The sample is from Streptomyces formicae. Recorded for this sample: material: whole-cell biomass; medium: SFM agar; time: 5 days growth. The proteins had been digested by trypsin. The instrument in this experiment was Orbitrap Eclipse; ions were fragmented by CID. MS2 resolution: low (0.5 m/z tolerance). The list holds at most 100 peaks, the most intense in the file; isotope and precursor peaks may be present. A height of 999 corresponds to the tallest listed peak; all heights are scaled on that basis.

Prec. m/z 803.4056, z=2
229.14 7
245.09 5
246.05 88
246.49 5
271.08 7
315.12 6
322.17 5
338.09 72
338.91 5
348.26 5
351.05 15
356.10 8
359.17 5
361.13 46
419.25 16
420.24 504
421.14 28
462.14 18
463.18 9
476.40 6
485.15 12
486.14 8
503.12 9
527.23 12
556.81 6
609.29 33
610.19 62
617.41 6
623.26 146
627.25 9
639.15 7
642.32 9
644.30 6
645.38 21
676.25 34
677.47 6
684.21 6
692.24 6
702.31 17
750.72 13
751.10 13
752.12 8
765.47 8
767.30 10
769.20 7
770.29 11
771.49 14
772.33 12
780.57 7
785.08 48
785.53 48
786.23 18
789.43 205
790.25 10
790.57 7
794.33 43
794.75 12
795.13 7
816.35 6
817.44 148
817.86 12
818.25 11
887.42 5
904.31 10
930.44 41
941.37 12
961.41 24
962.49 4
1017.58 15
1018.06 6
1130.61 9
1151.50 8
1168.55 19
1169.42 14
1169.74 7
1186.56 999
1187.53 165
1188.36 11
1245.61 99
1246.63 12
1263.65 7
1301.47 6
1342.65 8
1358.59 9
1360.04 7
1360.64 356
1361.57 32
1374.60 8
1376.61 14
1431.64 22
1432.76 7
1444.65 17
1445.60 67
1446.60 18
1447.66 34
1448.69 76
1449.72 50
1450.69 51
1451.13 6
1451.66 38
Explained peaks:
246.05 → y2 +AR
361.13 → y3 +D
676.25 → y6 +SLD
789.43 → y7 +I
961.41 → y9 +GD
1186.56 → y11 +PQ
420.24 → b1 +(tmtpro)-D
645.38 → b3 +PQ
817.44 → b5 +GD
930.44 → b6 +I
1245.61 → b9 +SLD
1360.64 → b10 +D
1431.64 → b11 +A
794.33 → prec-H2O^2+
421.14 → b1 iso1
790.25 → y7 iso1
962.49 → y9 iso1
1187.53 → y11 iso1
1246.63 → b9 iso1
1361.57 → b10 iso1
1432.76 → b11 iso1
Interpretation: (tmtpro)-DPQGDISLDDAR
Est. probability: 0.99
Other candidates: none close
Modified residues: a TMTpro tag on the N-terminus
Elemental formula: C60[13C]7H109N17[15N]2O26
Theoretical neutral mass: 1604.7967 Da
Mass error: -0.0 ppm
Matched intensity: 68%
Backbone bonds with an ion: 7 of 11